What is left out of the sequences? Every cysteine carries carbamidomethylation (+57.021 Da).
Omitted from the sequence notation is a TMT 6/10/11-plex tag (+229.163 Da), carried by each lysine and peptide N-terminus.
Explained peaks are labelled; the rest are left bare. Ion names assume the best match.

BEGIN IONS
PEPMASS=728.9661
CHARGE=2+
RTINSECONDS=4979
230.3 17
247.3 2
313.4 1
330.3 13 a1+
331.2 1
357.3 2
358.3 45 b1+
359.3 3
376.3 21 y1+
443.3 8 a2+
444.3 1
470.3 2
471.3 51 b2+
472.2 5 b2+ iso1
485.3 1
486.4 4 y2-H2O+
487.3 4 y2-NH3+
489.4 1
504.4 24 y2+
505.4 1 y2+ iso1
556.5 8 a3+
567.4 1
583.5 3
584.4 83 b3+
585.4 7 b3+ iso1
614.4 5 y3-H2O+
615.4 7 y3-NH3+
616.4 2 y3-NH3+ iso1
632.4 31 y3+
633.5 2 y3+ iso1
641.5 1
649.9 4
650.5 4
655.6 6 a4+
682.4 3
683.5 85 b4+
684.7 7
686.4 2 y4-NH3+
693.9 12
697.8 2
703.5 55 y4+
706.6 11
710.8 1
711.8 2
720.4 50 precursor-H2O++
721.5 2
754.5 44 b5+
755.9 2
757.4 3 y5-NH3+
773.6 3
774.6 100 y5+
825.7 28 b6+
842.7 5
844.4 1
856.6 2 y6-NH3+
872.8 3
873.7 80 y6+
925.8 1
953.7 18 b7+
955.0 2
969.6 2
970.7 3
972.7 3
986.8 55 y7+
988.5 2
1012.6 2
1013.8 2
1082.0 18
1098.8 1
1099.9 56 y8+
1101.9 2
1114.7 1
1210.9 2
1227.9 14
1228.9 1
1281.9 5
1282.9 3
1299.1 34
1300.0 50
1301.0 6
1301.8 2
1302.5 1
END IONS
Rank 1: QLLVAAQQK
Chance of being right: 99%
Other candidates: none in contention
Formula: C60[13C]8H119N15[15N]2O17; Mass error: -0.2 ppm; Intensity explained: 78%; Bonds covered: 8 of 8; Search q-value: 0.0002; From protein: Membrane carrier 4 (PAPYR_9238, M4QWA2); Organism: Paratrimastix pyriformis; Observed mass: 1455.918 Da; Stretches of unproven order: none

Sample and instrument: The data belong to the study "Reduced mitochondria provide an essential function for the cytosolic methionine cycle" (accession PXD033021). Biological source: Paratrimastix pyriformis. Conditions of this sample: material: cells; tmt channels: differential centrifugation subcellular fractions (LOPIT). The protease used was trypsin. Acquisition details: instrument Orbitrap Fusion, fragmentation CID. Expect fragment mass errors of up to 0.5 m/z.